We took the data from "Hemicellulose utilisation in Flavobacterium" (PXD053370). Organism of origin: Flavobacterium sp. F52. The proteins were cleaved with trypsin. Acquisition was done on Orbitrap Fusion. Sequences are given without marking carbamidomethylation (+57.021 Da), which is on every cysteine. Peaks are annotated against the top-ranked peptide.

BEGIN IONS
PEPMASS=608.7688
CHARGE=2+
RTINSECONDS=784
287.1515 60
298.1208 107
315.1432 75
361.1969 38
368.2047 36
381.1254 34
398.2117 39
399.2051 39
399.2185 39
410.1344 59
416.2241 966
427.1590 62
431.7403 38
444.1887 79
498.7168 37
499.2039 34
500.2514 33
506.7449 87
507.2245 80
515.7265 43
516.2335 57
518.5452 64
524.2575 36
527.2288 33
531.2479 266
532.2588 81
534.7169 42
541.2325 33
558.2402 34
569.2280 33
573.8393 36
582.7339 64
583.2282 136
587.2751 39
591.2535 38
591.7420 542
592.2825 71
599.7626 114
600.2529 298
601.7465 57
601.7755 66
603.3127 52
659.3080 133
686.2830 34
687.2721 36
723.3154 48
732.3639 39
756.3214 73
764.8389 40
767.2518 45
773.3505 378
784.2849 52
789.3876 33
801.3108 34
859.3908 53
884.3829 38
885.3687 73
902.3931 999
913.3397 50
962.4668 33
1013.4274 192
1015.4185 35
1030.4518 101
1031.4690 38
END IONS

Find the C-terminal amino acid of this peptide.
Arginine (R)

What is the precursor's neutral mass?
The value is 1215.523 Da, the product of (m/z − 1.00728) and 2.

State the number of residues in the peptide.
The peptide has 10 residues.

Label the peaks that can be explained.
287.1515 a2
298.1208 b2-NH3
315.1432 b2
398.2117 y4-H2O
416.2241 y4
427.1590 b3-NH3
444.1887 b3
515.7265 y9^2
531.2479 y5
599.7626 prec-H2O^2
600.2529 prec-NH3^2
659.3080 y6
686.2830 b5
756.3214 y7-NH3
773.3505 y7
784.2849 b6-NH3
801.3108 b6
884.3829 y8-H2O
885.3687 y8-NH3
902.3931 y8
1013.4274 y9-NH3
1030.4518 y9

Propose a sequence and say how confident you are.
WQENQDPSGR
Probability: 99%

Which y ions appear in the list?
y4, y5, y6, y7, y8 and y9.

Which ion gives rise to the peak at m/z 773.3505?
The ion observed at m/z 773.3505 is y7. It represents the last 7 residues (NQDPSGR), charge 1+.